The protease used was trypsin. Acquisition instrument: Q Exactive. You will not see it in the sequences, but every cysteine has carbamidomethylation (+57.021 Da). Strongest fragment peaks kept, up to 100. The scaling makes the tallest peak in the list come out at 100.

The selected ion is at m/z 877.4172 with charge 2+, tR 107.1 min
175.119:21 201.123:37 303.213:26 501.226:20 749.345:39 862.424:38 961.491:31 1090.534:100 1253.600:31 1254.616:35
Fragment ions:
* 175.119 = y1
* 303.213 = y2
* 749.345 = y6
* 862.424 = y7
* 961.491 = y8
* 1090.534 = y9
* 1253.600 = y10
* 501.226 = b5
* 201.123 = a2
Peptide call: DISNAYEVLSDDEKR (prob. 0.99)
Modifications: none; Theoretical neutral mass: 1752.8166 Da; Precursor error: +1.8 ppm; Intensity explained: 91%; Bond coverage: 7 of 14; Residues whose order the peaks leave open: D1-A5, S10-E13